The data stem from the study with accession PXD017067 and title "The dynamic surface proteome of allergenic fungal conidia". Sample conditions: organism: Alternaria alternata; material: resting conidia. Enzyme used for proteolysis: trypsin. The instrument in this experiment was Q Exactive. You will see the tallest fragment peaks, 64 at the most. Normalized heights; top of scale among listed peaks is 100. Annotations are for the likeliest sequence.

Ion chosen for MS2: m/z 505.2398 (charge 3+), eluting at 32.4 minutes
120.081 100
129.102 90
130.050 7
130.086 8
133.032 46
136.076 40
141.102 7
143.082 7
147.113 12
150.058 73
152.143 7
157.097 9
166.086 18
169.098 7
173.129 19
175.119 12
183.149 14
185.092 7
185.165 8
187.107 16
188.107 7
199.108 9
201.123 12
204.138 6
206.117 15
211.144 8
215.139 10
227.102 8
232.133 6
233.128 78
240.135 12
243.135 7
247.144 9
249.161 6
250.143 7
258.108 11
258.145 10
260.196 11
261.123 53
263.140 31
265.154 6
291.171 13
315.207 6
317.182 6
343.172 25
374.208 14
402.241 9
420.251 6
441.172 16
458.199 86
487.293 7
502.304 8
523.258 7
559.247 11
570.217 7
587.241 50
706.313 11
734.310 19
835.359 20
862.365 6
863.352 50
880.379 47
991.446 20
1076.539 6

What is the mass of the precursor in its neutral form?
By the relation M = (m/z − 1.00728) × 3, M is 1512.698 Da.

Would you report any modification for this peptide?
None to report.

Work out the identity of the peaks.
120.08 = immonium F | 136.08 = immonium Y | 150.06 = y1 | 233.13 = PY-CO internal | 240.14 = EK-H2O internal | 258.15 = EK internal | 261.12 = PY internal | 263.14 = y2 | 343.17 = b3 | 374.21 = PYL internal | 441.17 = b4-NH3 | 458.20 = b4 | 502.30 = KPYL internal | 523.26 = y4 | 559.25 = a5 | 570.22 = b5-NH3 | 587.24 = b5 | 706.31 = a6 | 734.31 = b6 | 835.36 = a7 | 863.35 = b7 | 991.45 = b8

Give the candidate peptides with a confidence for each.
RADDEFEKPYLM [very strong]

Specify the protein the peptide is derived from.
DUF6699 domain-containing protein (AA0117_g6420, A0A4Q4NFR3, Alternaria alternata), residues 122 to 133 (other genes whose proteins hold it: 1).